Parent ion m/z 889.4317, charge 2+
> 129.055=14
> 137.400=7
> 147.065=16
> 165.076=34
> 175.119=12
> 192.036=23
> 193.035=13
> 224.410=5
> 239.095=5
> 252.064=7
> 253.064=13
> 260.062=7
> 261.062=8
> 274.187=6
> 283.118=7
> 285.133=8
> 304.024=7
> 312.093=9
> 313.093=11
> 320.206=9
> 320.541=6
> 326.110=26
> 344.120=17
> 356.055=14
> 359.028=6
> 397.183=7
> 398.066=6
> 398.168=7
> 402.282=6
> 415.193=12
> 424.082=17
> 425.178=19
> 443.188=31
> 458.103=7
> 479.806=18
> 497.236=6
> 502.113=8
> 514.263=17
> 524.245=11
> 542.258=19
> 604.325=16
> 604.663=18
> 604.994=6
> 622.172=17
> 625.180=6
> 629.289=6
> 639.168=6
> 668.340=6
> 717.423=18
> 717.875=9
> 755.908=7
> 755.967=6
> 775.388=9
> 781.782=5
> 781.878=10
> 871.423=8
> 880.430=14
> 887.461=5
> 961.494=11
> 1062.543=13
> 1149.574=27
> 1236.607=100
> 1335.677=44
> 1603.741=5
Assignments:
ion	m/z
y1 +R	175.119
y2 +V	274.187
y3 +K	402.282
y6 +SEV	717.423
y8 +ED	961.494
y9 +T	1062.543
y10 +S	1149.574
y11 +S	1236.607
y12 +V	1335.677
y12^2	668.340
y13^2 +V	717.875
y14^2 +D	775.388
b5	344.120
b6 +V	443.188
b7 +V	542.258
b8 +S	629.289
b17	1603.741
b5-H2O	326.110
b6-H2O	425.178
b7-H2O	524.245
a6	415.193
a7	514.263
precursor-H2O^2	880.430
Assignment: GGGGDVVSSTEDSEVKVR, 99%
PTMs: none | Molecular formula: C71H120N22O31 | Bonds covered: 11 of 17 | Measured neutral mass: 1776.849 Da

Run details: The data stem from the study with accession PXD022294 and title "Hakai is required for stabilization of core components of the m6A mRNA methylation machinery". This sample is of Drosophila melanogaster origin. Experimental condition: strain: S2R+; material: cells; genotype: control knockdown (lacZ dsRNA). The digesting enzyme was trypsin. The peptide ions were fragmented by HCD; the mass spectrometer was Q Exactive Plus.